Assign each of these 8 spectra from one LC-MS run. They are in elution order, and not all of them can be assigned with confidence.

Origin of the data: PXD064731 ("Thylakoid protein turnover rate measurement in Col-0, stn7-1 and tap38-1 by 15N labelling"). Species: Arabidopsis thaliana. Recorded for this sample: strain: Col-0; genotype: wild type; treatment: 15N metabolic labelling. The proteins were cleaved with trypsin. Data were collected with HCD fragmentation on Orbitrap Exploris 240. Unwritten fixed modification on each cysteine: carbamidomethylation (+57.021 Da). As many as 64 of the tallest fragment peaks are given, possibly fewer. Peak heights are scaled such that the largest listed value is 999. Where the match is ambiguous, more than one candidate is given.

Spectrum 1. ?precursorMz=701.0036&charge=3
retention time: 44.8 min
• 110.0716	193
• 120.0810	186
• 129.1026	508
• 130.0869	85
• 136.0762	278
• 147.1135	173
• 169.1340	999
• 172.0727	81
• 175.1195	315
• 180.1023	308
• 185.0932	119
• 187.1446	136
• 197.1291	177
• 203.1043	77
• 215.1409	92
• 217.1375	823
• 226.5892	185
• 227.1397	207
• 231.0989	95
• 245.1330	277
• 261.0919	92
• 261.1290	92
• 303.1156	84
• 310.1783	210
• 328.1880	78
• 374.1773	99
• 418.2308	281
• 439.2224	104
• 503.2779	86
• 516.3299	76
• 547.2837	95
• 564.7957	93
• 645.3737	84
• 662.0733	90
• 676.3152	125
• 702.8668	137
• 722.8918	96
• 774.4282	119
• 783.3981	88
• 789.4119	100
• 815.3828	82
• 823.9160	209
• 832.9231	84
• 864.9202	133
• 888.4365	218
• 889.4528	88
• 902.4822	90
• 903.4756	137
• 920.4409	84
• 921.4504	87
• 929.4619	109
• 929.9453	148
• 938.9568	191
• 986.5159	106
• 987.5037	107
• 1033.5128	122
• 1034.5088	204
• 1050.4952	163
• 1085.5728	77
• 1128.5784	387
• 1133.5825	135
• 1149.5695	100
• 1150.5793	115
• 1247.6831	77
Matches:
  LMEYGNMLVM(+15.99)EQ(+0.98)ENVKR - 0.65
  LMEYGNM(+15.99)LVMEQ(+0.98)ENVKR - 0.20
Positional isomers that this scan does not fully resolve.
Neutral mass: 2099.989 Da
Marked peaks (first sequence):
• 110.0716	193 ?
• 120.0810	186 ?
• 129.1026	508 ?
• 130.0869	85 ?
• 136.0762	278 immonium Y
• 147.1135	173 ?
• 169.1340	999 ?
• 172.0727	81 ?
• 175.1195	315 y_1
• 180.1023	308 ?
• 185.0932	119 ?
• 187.1446	136 ?
• 197.1291	177 ?
• 203.1043	77 ?
• 215.1409	92 ?
• 217.1375	823 a_2
• 226.5892	185 ?
• 227.1397	207 ?
• 231.0989	95 ?
• 245.1330	277 b_2
• 261.0919	92 ?
• 261.1290	92 ?
• 303.1156	84 int. GNM
• 310.1783	210 ?
• 328.1880	78 ?
• 374.1773	99 b_3
• 418.2308	281 ?
• 439.2224	104 ?
• 503.2779	86 ?
• 516.3299	76 y_4
• 547.2837	95 ?
• 564.7957	93 ?
• 645.3737	84 y_5
• 662.0733	90 ?
• 676.3152	125 ?
• 702.8668	137 ?
• 722.8918	96 ?
• 774.4282	119 ?
• 783.3981	88 ?
• 789.4119	100 ?
• 815.3828	82 ?
• 823.9160	209 ?
• 832.9231	84 ?
• 864.9202	133 ?
• 888.4365	218 ?
• 889.4528	88 ?
• 902.4822	90 ?
• 903.4756	137 ?
• 920.4409	84 ?
• 921.4504	87 ?
• 929.4619	109 ?
• 929.9453	148 ?
• 938.9568	191 ?
• 986.5159	106 ?
• 987.5037	107 ?
• 1033.5128	122 ?
• 1034.5088	204 ?
• 1050.4952	163 y_8
• 1085.5728	77 y_9-CH4SO
• 1128.5784	387 ?
• 1133.5825	135 ?
• 1149.5695	100 y_9
• 1150.5793	115 y_9 isotope
• 1247.6831	77 ?

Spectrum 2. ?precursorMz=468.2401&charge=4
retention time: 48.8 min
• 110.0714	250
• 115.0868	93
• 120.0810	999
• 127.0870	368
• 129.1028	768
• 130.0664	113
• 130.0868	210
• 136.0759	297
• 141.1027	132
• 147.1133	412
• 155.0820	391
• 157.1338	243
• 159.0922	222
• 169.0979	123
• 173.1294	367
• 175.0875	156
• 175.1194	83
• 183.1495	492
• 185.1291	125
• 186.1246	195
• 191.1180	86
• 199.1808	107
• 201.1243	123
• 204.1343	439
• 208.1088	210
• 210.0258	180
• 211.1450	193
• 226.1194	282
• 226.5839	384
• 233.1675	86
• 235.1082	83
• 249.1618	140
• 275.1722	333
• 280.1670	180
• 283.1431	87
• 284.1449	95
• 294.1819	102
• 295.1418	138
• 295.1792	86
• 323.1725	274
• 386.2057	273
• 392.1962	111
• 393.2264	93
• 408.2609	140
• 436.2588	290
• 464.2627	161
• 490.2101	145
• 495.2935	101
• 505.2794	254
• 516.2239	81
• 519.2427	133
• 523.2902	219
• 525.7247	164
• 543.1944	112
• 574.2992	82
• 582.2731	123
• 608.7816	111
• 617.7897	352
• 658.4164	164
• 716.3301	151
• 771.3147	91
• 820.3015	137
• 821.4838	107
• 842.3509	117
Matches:
  GPAPLSLALAHADIDEAGK plus an aluminium ion in place of three protons (+23.958 Da), site not determined - 0.90
Neutral mass: 1868.931 Da
Marked peaks:
• 110.0714	250 immonium H
• 115.0868	93 ?
• 120.0810	999 ?
• 127.0870	368 a_2
• 129.1028	768 y_1-H2O
• 130.0664	113 ?
• 130.0868	210 y_1-NH3
• 136.0759	297 ?
• 141.1027	132 int. PA-CO
• 147.1133	412 y_1
• 155.0820	391 b_2
• 157.1338	243 int. LA-CO
• 159.0922	222 ?
• 169.0979	123 int. PA
• 173.1294	367 int. LS-CO
• 175.0875	156 ?
• 175.1194	83 ?
• 183.1495	492 int. PL-CO
• 185.1291	125 int. LA
• 186.1246	195 y_2-H2O
• 191.1180	86 ?
• 199.1808	107 ?
• 201.1243	123 int. LS
• 204.1343	439 y_2
• 208.1088	210 b_3-H2O
• 210.0258	180 ?
• 211.1450	193 int. PL
• 226.1194	282 b_3
• 226.5839	384 ?
• 233.1675	86 ?
• 235.1082	83 ?
• 249.1618	140 ?
• 275.1722	333 y_3
• 280.1670	180 ?
• 283.1431	87 ?
• 284.1449	95 ?
• 294.1819	102 ?
• 295.1418	138 ?
• 295.1792	86 a_4
• 323.1725	274 b_4
• 386.2057	273 y_4-H2O
• 392.1962	111 ?
• 393.2264	93 int. ALAH
• 408.2609	140 a_5
• 436.2588	290 b_5
• 464.2627	161 ?
• 490.2101	145 y_9 2+
• 495.2935	101 a_6
• 505.2794	254 b_6-H2O
• 516.2239	81 ?
• 519.2427	133 y_5
• 523.2902	219 b_6
• 525.7247	164 y_10 2+
• 543.1944	112 ?
• 574.2992	82 ?
• 582.2731	123 y_11 2+
• 608.7816	111 y_12-H2O 2+
• 617.7897	352 y_12 2+
• 658.4164	164 ?
• 716.3301	151 ?
• 771.3147	91 y_7
• 820.3015	137 ?
• 821.4838	107 ?
• 842.3509	117 y_8

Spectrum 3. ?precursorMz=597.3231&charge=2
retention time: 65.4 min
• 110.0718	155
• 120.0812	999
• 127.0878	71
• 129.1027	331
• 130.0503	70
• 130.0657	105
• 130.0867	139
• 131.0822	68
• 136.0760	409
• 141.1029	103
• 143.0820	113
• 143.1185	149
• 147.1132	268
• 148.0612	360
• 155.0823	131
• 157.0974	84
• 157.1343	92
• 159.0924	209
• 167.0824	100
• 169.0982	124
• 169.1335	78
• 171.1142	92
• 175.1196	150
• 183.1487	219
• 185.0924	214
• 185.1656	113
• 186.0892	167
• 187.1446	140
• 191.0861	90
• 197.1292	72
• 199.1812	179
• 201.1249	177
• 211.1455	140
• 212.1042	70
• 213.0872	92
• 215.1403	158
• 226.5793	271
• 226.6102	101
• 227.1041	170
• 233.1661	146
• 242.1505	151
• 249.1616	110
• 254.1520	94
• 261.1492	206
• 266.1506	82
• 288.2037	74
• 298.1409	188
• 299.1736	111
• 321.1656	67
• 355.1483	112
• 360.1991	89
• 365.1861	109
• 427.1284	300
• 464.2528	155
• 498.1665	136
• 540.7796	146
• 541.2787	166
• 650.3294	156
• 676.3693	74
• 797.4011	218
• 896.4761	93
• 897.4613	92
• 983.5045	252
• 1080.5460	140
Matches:
  IPSVFWVW(+31.99)K - 0.90
Modified residues: dioxidation on W8 | Neutral mass: 1192.632 Da
Marked peaks:
• 110.0718	155 ?
• 120.0812	999 immonium F
• 127.0878	71 ?
• 129.1027	331 y_1-H2O
• 130.0503	70 ?
• 130.0657	105 ?
• 130.0867	139 y_1-NH3
• 131.0822	68 ?
• 136.0760	409 ?
• 141.1029	103 ?
• 143.0820	113 ?
• 143.1185	149 ?
• 147.1132	268 y_1
• 148.0612	360 ?
• 155.0823	131 ?
• 157.0974	84 ?
• 157.1343	92 ?
• 159.0924	209 immonium W
• 167.0824	100 ?
• 169.0982	124 ?
• 169.1335	78 ?
• 171.1142	92 ?
• 175.1196	150 ?
• 183.1487	219 a_2
• 185.0924	214 ?
• 185.1656	113 ?
• 186.0892	167 ?
• 187.1446	140 ?
• 191.0861	90 ?
• 197.1292	72 ?
• 199.1812	179 ?
• 201.1249	177 ?
• 211.1455	140 b_2
• 212.1042	70 ?
• 213.0872	92 ?
• 215.1403	158 ?
• 226.5793	271 ?
• 226.6102	101 ?
• 227.1041	170 ?
• 233.1661	146 ?
• 242.1505	151 ?
• 249.1616	110 ?
• 254.1520	94 ?
• 261.1492	206 ?
• 266.1506	82 ?
• 288.2037	74 ?
• 298.1409	188 ?
• 299.1736	111 ?
• 321.1656	67 ?
• 355.1483	112 ?
• 360.1991	89 ?
• 365.1861	109 y_2
• 427.1284	300 ?
• 464.2528	155 y_3
• 498.1665	136 ?
• 540.7796	146 y_8 2+
• 541.2787	166 y_8 2+ isotope
• 650.3294	156 y_4
• 676.3693	74 ?
• 797.4011	218 y_5
• 896.4761	93 y_6
• 897.4613	92 ?
• 983.5045	252 y_7
• 1080.5460	140 y_8

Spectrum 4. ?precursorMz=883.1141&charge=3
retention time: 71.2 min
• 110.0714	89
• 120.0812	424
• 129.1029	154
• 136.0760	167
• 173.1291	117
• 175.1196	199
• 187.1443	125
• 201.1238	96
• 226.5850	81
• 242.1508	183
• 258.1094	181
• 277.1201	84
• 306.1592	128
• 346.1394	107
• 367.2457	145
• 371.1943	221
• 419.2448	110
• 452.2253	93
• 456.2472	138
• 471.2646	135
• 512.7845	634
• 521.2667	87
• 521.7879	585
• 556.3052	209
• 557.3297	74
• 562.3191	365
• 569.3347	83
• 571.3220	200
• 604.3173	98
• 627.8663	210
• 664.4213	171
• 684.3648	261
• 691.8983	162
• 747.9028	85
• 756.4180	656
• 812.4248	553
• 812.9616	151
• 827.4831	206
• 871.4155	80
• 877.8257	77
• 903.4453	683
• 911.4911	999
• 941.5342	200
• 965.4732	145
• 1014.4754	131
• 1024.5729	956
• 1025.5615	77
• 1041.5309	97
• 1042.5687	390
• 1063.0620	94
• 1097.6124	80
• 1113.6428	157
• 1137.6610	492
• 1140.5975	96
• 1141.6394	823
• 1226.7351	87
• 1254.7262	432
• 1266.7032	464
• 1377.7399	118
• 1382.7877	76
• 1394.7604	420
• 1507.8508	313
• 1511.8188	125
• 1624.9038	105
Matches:
  (+43.01)-SKPETGEVIGVFESLQPSDTDLGAK - 0.30
Neutral mass: 2646.320 Da
Marked peaks:
• 110.0714	89 ?
• 120.0812	424 immonium F
• 129.1029	154 y_1-H2O
• 136.0760	167 ?
• 173.1291	117 ?
• 175.1196	199 ?
• 187.1443	125 ?
• 201.1238	96 y_2-NH3
• 226.5850	81 ?
• 242.1508	183 ?
• 258.1094	181 ?
• 277.1201	84 ?
• 306.1592	128 ?
• 346.1394	107 ?
• 367.2457	145 ?
• 371.1943	221 ?
• 419.2448	110 ?
• 452.2253	93 y_9 2+
• 456.2472	138 ?
• 471.2646	135 ?
• 512.7845	634 ?
• 521.2667	87 b_10 2+
• 521.7879	585 ?
• 556.3052	209 ?
• 557.3297	74 ?
• 562.3191	365 ?
• 569.3347	83 ?
• 571.3220	200 ?
• 604.3173	98 ?
• 627.8663	210 ?
• 664.4213	171 ?
• 684.3648	261 ?
• 691.8983	162 ?
• 747.9028	85 ?
• 756.4180	656 ?
• 812.4248	553 ?
• 812.9616	151 ?
• 827.4831	206 ?
• 871.4155	80 b_8
• 877.8257	77 ?
• 903.4453	683 y_9
• 911.4911	999 ?
• 941.5342	200 ?
• 965.4732	145 ?
• 1014.4754	131 y_10-NH3
• 1024.5729	956 ?
• 1025.5615	77 ?
• 1041.5309	97 b_10
• 1042.5687	390 ?
• 1063.0620	94 ?
• 1097.6124	80 ?
• 1113.6428	157 ?
• 1137.6610	492 ?
• 1140.5975	96 b_11
• 1141.6394	823 ?
• 1226.7351	87 ?
• 1254.7262	432 ?
• 1266.7032	464 ?
• 1377.7399	118 ?
• 1382.7877	76 ?
• 1394.7604	420 ?
• 1507.8508	313 ?
• 1511.8188	125 ?
• 1624.9038	105 ?

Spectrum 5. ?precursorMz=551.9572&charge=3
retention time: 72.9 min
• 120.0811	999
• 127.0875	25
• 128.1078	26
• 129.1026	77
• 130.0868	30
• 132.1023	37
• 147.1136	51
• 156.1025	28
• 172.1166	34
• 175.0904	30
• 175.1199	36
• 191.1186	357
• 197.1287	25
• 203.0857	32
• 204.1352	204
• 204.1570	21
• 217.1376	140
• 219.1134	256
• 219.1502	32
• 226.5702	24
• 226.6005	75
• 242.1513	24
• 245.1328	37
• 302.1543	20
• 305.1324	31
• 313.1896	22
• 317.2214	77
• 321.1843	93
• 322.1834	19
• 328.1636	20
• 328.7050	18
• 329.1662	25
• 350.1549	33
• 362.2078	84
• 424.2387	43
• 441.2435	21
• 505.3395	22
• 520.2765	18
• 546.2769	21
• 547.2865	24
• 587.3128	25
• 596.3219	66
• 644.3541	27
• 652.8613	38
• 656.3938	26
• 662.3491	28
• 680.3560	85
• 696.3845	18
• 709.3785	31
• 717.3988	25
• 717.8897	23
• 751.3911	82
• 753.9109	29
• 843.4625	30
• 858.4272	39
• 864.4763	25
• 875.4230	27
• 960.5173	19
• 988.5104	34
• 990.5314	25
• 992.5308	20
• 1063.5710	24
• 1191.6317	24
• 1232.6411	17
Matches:
  FAMLGAAGAIAPEILGK and an aluminium ion in place of three protons (+23.958 Da), position not fixed by the fragments - 0.90
Neutral mass: 1652.850 Da
Marked peaks:
• 120.0811	999 immonium F
• 127.0875	25 ?
• 128.1078	26 ?
• 129.1026	77 y_1-H2O
• 130.0868	30 y_1-NH3
• 132.1023	37 ?
• 147.1136	51 y_1
• 156.1025	28 ?
• 172.1166	34 ?
• 175.0904	30 int. AM-CO
• 175.1199	36 ?
• 191.1186	357 a_2
• 197.1287	25 ?
• 203.0857	32 int. AM
• 204.1352	204 y_2
• 204.1570	21 ?
• 217.1376	140 int. ML-CO
• 219.1134	256 b_2
• 219.1502	32 ?
• 226.5702	24 ?
• 226.6005	75 ?
• 242.1513	24 int. LGA
• 245.1328	37 int. ML
• 302.1543	20 int. MLG
• 305.1324	31 ?
• 313.1896	22 int. LGAA
• 317.2214	77 y_3
• 321.1843	93 ?
• 322.1834	19 ?
• 328.1636	20 ?
• 328.7050	18 ?
• 329.1662	25 ?
• 350.1549	33 b_3
• 362.2078	84 ?
• 424.2387	43 ?
• 441.2435	21 ?
• 505.3395	22 ?
• 520.2765	18 ?
• 546.2769	21 p-NH3 3+
• 547.2865	24 ?
• 587.3128	25 y_13-H2O 2+
• 596.3219	66 y_13 2+
• 644.3541	27 y_14-NH3 2+
• 652.8613	38 y_14 2+
• 656.3938	26 ?
• 662.3491	28 y_6-H2O
• 680.3560	85 y_6
• 696.3845	18 ?
• 709.3785	31 y_15-H2O 2+
• 717.3988	25 ?
• 717.8897	23 ?
• 751.3911	82 y_7
• 753.9109	29 y_16 2+
• 843.4625	30 ?
• 858.4272	39 ?
• 864.4763	25 y_8
• 875.4230	27 ?
• 960.5173	19 ?
• 988.5104	34 ?
• 990.5314	25 ?
• 992.5308	20 y_10
• 1063.5710	24 y_11
• 1191.6317	24 y_13
• 1232.6411	17 ?

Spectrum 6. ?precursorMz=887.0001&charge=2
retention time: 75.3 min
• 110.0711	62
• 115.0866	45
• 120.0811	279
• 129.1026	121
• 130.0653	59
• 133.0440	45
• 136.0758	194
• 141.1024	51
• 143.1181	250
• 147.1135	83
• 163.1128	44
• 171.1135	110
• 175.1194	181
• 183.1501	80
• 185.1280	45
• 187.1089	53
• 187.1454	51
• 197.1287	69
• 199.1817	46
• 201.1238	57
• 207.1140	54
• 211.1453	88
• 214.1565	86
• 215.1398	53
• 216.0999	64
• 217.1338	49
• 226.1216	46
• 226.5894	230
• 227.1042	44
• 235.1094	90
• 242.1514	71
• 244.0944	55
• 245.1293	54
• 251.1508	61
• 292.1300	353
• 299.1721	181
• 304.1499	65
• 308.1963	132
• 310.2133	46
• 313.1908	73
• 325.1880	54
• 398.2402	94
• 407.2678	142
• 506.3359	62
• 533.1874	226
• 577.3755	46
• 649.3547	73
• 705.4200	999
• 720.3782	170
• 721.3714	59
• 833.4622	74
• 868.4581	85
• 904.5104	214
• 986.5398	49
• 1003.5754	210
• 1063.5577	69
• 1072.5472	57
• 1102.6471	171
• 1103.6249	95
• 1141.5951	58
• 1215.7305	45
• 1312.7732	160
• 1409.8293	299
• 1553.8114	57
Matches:
  AYGAPPIVVALAAQGAFR isolated at M+1 - 0.99
Modified residues: none | Neutral mass: 1771.986 Da (M+1 peak)
Marked peaks:
• 110.0711	62 ?
• 115.0866	45 ?
• 120.0811	279 immonium F
• 129.1026	121 ?
• 130.0653	59 ?
• 133.0440	45 ?
• 136.0758	194 immonium Y
• 141.1024	51 ?
• 143.1181	250 int. VA-CO
• 147.1135	83 ?
• 163.1128	44 ?
• 171.1135	110 int. VA
• 175.1194	181 y_1
• 183.1501	80 int. PI-CO
• 185.1280	45 int. AL
• 187.1089	53 ?
• 187.1454	51 ?
• 197.1287	69 ?
• 199.1817	46 ?
• 201.1238	57 ?
• 207.1140	54 a_2
• 211.1453	88 int. PI
• 214.1565	86 ?
• 215.1398	53 ?
• 216.0999	64 ?
• 217.1338	49 ?
• 226.1216	46 int. GAP
• 226.5894	230 ?
• 227.1042	44 ?
• 235.1094	90 b_2
• 242.1514	71 ?
• 244.0944	55 ?
• 245.1293	54 ?
• 251.1508	61 ?
• 292.1300	353 b_3
• 299.1721	181 ?
• 304.1499	65 ?
• 308.1963	132 int. PPI
• 310.2133	46 int. PIV
• 313.1908	73 ?
• 325.1880	54 ?
• 398.2402	94 ?
• 407.2678	142 int. PPIV
• 506.3359	62 int. PPIVV
• 533.1874	226 ?
• 577.3755	46 int. PPIVVA
• 649.3547	73 ?
• 705.4200	999 y_14 2+
• 720.3782	170 y_7
• 721.3714	59 ?
• 833.4622	74 y_8
• 868.4581	85 ?
• 904.5104	214 y_9
• 986.5398	49 y_10-NH3
• 1003.5754	210 y_10
• 1063.5577	69 ?
• 1072.5472	57 ?
• 1102.6471	171 y_11
• 1103.6249	95 ?
• 1141.5951	58 ?
• 1215.7305	45 y_12
• 1312.7732	160 y_13
• 1409.8293	299 y_14
• 1553.8114	57 ?

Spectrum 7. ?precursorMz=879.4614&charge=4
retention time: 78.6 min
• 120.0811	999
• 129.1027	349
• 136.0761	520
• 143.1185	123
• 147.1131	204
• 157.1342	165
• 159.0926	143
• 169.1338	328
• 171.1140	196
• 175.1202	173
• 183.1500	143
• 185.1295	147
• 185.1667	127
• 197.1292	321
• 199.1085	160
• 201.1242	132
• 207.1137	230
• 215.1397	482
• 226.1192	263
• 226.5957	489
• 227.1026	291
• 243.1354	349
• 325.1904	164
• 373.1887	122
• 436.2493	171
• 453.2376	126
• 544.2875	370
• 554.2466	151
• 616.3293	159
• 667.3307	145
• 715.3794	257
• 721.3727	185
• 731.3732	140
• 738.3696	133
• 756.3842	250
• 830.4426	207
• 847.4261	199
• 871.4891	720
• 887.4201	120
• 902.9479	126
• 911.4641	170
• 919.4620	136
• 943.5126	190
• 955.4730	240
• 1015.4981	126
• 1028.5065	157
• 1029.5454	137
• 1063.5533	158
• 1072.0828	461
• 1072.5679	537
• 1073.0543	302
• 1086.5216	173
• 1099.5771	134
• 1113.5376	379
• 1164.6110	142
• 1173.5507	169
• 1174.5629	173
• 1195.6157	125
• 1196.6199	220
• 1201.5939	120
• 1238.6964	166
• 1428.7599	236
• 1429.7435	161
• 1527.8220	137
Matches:
  ELVDDLAMQAVANPQVQYVSIEDIPEEIKQK isolated at M+2 - 0.90
Modified residues: none | Neutral mass: 3513.816 Da (M+2 peak)
Marked peaks:
• 120.0811	999 ?
• 129.1027	349 y_1-H2O
• 136.0761	520 immonium Y
• 143.1185	123 ?
• 147.1131	204 y_1
• 157.1342	165 ?
• 159.0926	143 ?
• 169.1338	328 ?
• 171.1140	196 ?
• 175.1202	173 ?
• 183.1500	143 ?
• 185.1295	147 ?
• 185.1667	127 ?
• 197.1292	321 ?
• 199.1085	160 ?
• 201.1242	132 ?
• 207.1137	230 ?
• 215.1397	482 a_2
• 226.1192	263 ?
• 226.5957	489 ?
• 227.1026	291 ?
• 243.1354	349 b_2
• 325.1904	164 int. PQV
• 373.1887	122 ?
• 436.2493	171 y_7 2+
• 453.2376	126 ?
• 544.2875	370 ?
• 554.2466	151 b_5-H2O
• 616.3293	159 ?
• 667.3307	145 b_6-H2O
• 715.3794	257 int. PQVQYV
• 721.3727	185 ?
• 731.3732	140 ?
• 738.3696	133 b_7-H2O
• 756.3842	250 b_7
• 830.4426	207 ?
• 847.4261	199 ?
• 871.4891	720 y_7
• 887.4201	120 b_8
• 902.9479	126 ?
• 911.4641	170 ?
• 919.4620	136 ?
• 943.5126	190 ?
• 955.4730	240 ?
• 1015.4981	126 ?
• 1028.5065	157 ?
• 1029.5454	137 ?
• 1063.5533	158 y_18-NH3 2+
• 1072.0828	461 y_18 2+
• 1072.5679	537 ?
• 1073.0543	302 ?
• 1086.5216	173 b_10
• 1099.5771	134 ?
• 1113.5376	379 ?
• 1164.6110	142 y_20 2+
• 1173.5507	169 ?
• 1174.5629	173 ?
• 1195.6157	125 ?
• 1196.6199	220 ?
• 1201.5939	120 ?
• 1238.6964	166 ?
• 1428.7599	236 y_12
• 1429.7435	161 ?
• 1527.8220	137 y_13

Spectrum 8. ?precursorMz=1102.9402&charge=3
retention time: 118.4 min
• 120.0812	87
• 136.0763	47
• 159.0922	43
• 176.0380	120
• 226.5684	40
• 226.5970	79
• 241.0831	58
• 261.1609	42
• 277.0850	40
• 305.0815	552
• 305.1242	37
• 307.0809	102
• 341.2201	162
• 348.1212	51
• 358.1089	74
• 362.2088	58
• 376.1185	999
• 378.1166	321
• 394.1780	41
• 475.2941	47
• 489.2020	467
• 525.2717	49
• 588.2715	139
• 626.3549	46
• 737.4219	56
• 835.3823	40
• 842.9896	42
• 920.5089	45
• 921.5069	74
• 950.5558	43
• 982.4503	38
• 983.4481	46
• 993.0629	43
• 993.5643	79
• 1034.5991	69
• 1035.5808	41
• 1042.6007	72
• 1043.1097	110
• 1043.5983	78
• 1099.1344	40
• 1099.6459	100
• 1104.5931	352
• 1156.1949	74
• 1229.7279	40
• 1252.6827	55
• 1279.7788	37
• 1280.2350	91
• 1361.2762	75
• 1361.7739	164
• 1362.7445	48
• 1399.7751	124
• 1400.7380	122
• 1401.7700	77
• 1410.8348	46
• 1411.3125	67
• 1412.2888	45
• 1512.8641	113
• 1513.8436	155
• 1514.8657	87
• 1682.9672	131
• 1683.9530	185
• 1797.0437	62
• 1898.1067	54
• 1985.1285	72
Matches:
  (+27.99)-M(+15.99)EALVYTFLLVSTLGIIFFAIFFREPPK - 0.40
Neutral mass: 3305.799 Da
Marked peaks:
• 120.0812	87 immonium F
• 136.0763	47 immonium Y
• 159.0922	43 ?
• 176.0380	120 b_1
• 226.5684	40 ?
• 226.5970	79 ?
• 241.0831	58 b_2-CH4SO
• 261.1609	42 int. FL
• 277.0850	40 a_2
• 305.0815	552 b_2
• 305.1242	37 ?
• 307.0809	102 ?
• 341.2201	162 y_3
• 348.1212	51 a_3
• 358.1089	74 b_3-H2O
• 362.2088	58 int. TFL
• 376.1185	999 b_3
• 378.1166	321 ?
• 394.1780	41 ?
• 475.2941	47 int. TFLL
• 489.2020	467 b_4
• 525.2717	49 int. YTFL
• 588.2715	139 b_5
• 626.3549	46 ?
• 737.4219	56 ?
• 835.3823	40 ?
• 842.9896	42 ?
• 920.5089	45 y_7
• 921.5069	74 ?
• 950.5558	43 ?
• 982.4503	38 ?
• 983.4481	46 ?
• 993.0629	43 ?
• 993.5643	79 ?
• 1034.5991	69 ?
• 1035.5808	41 ?
• 1042.6007	72 ?
• 1043.1097	110 ?
• 1043.5983	78 ?
• 1099.1344	40 ?
• 1099.6459	100 ?
• 1104.5931	352 ?
• 1156.1949	74 ?
• 1229.7279	40 ?
• 1252.6827	55 ?
• 1279.7788	37 ?
• 1280.2350	91 ?
• 1361.2762	75 ?
• 1361.7739	164 ?
• 1362.7445	48 ?
• 1399.7751	124 ?
• 1400.7380	122 ?
• 1401.7700	77 ?
• 1410.8348	46 ?
• 1411.3125	67 ?
• 1412.2888	45 ?
• 1512.8641	113 ?
• 1513.8436	155 ?
• 1514.8657	87 ?
• 1682.9672	131 ?
• 1683.9530	185 ?
• 1797.0437	62 ?
• 1898.1067	54 ?
• 1985.1285	72 ?